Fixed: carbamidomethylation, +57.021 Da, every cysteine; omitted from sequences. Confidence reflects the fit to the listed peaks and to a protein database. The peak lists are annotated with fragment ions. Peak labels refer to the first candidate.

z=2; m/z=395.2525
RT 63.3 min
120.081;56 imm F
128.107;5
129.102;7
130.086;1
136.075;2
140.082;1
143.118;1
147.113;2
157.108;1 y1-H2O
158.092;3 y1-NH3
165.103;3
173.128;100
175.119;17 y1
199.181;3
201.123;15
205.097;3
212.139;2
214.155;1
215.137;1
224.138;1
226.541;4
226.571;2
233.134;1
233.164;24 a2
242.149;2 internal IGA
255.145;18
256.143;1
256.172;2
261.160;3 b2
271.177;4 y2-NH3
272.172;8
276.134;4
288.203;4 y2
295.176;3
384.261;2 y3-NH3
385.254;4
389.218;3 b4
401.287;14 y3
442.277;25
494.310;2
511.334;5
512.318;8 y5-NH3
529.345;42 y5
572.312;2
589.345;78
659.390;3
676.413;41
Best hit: FIGALLR
Assignment confidence: 85%
Alternatives: IFGALLR [10%]
These differ by one swap of neighbours.
Modified residues: none | Chemical formula: C38H64N10O8 | Bond coverage: 4 of 6 | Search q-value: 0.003 | Source protein: DUF1576 domain-containing protein (Ferpe_0531, H9UAX6) | Taxon: Fervidobacterium pennivorans | Measured neutral mass: 788.490 Da | Termini: one end was not made by the enzyme | Order taken from the database: F1-I2, G3-A4

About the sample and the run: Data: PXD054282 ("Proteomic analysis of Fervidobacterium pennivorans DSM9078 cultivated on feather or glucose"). The sample comes from Fervidobacterium pennivorans DSM 9078. Peptides were produced with trypsin as the protease. Source instrument: Orbitrap Exploris 480.